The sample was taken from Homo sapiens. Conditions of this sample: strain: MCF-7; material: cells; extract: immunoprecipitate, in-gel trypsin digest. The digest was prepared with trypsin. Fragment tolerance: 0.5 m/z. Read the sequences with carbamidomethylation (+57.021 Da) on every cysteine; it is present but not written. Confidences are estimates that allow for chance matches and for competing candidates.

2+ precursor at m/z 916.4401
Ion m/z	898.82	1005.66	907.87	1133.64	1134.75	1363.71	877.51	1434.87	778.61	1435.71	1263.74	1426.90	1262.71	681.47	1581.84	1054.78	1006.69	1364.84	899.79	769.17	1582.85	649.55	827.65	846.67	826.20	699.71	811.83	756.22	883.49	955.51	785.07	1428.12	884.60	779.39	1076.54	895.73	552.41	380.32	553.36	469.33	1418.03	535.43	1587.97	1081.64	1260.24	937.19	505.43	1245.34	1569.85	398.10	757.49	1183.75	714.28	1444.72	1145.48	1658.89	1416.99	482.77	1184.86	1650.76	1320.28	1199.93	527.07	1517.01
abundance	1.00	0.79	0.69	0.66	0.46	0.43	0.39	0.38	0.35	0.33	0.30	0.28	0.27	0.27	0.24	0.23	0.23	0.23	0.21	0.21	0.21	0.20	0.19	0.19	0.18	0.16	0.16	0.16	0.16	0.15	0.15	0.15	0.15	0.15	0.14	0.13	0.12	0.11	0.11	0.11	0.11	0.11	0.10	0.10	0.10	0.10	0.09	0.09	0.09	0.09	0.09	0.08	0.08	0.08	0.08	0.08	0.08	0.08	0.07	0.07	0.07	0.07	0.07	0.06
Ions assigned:
b3-H2O: 380.32
b3: 398.10
b4: 469.33
y5: 535.43
b5-H2O: 552.41
y6: 649.55
b6-H2O: 681.47
b7: 756.22
y7: 778.61
y17-H2O++: 826.20
b8: 827.65
y8: 877.51
precursor-H2O++: 907.87
b10: 955.51
y10: 1005.66
y10 isotope: 1006.69
b11: 1054.78
y11: 1076.54
y12: 1133.64
y12 isotope: 1134.75
b12: 1183.75
b12 isotope: 1184.86
y13: 1262.71
y14: 1363.71
y14 isotope: 1364.84
b14-H2O: 1426.90
y15: 1434.87
y15 isotope: 1435.71
b14: 1444.72
b16-NH3: 1569.85
y16: 1581.84
y16 isotope: 1582.85
y17-H2O: 1650.76
First choice: [Delta:H(2)C(2)]-HSFATEGAGAVENFAAAR
Confidence in the match: fairly confident, 90%
Alternative assignments: none close
Mods: an acetaldehyde adduct on the N-terminus
Calculated monoisotopic mass: 1830.8649 Da
Error: +0.4 ppm
Cleavages seen: 12 of 17